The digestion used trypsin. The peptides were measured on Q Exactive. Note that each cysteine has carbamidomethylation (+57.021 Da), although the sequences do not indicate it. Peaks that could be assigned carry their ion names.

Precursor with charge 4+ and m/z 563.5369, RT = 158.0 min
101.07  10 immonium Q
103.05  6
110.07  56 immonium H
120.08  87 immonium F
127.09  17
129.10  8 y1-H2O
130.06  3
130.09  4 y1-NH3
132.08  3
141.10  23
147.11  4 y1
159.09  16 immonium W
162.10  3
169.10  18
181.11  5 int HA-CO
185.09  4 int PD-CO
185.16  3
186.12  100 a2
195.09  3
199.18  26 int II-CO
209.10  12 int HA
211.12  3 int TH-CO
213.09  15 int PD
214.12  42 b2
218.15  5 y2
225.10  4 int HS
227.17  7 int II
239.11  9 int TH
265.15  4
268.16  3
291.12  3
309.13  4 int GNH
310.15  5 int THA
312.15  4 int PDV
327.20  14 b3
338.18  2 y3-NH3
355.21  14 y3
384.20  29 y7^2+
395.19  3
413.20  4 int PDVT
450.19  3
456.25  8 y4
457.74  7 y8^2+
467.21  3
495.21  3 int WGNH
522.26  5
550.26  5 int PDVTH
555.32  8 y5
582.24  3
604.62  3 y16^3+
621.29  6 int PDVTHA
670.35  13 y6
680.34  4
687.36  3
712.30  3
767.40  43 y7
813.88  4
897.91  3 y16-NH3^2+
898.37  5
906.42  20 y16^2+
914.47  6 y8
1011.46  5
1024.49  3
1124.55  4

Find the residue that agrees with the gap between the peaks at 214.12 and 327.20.
For a gap of 113.08, the match is leucine or isoleucine (L/I), with residue mass 113.08.

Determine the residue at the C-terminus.
K (lysine).

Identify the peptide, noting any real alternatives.
NVIIWGNHSSTQFPDVTHAK - 99%

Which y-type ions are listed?
y1, y2, y3, y4, y5, y6, y7, y8 and y16.

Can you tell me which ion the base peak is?
m/z 186.12 corresponds to a2, i.e. the first 2 residues (NV), charge 1+, minus CO.

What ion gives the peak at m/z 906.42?
The m/z 906.42 peak is y16^2+, meaning the last 16 residues (WGNHSSTQFPDVTHAK), charge 2+.